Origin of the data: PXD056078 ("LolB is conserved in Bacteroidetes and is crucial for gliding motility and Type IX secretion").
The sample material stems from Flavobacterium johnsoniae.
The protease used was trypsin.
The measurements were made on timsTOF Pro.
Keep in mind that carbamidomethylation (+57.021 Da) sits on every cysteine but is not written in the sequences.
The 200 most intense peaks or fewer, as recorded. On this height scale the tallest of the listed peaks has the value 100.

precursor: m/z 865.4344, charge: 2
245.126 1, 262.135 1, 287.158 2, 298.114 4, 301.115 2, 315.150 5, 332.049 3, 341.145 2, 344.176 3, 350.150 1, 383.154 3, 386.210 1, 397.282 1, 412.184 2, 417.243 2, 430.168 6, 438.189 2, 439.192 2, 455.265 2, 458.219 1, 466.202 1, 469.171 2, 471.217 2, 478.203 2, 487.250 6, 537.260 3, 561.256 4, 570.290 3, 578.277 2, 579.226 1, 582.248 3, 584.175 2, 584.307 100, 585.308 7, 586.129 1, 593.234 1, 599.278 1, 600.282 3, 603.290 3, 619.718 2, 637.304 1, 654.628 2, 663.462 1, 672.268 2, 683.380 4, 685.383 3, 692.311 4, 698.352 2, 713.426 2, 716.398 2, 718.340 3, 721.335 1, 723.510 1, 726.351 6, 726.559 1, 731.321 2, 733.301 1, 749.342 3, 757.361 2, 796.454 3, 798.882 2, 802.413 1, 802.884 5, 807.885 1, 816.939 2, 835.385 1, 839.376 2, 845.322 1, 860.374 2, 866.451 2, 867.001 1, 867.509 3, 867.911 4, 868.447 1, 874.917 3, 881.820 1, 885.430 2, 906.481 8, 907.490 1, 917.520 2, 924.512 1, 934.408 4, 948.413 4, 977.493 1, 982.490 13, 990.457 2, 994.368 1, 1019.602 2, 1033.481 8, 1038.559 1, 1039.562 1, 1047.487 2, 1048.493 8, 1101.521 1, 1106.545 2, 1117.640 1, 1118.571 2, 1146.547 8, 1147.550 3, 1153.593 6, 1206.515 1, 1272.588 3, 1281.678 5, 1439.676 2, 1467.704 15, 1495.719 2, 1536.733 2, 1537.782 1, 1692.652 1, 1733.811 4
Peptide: VYWQDGGQIVPPQDK, secure, 99%
Modifications: none | Elemental formula: C79H116N20O24 | Precursor mass error: +4.1 ppm | Intensity explained: 47% | Cleavages seen: 9 of 14 | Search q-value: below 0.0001 | Organism: Flavobacterium johnsoniae | Observed mass: 1728.854 Da | Order taken from the database: V1-Y2, W3-Q4, P12-Q13, D14-K15
Fragment matches: [(262.135, "y2"), (487.250, "y4"), (584.307, "y5"), (683.380, "y6"), (796.454, "y7"), (924.512, "y8"), (1038.559, "y10"), (1153.593, "y11"), (1467.704, "y13"), (692.311, "b5"), (934.408, "b8"), (1047.487, "b9"), (1146.547, "b10"), (245.126, "b2-H2O"), (731.321, "b6-H2O"), (301.115, "QDG internal"), (341.145, "PQD internal"), (350.150, "YW internal"), (430.168, "WQD internal"), (593.234, "YWQD internal"), (585.308, "y5 M+1"), (1039.562, "y10 M+1"), (1147.550, "b10 M+1")]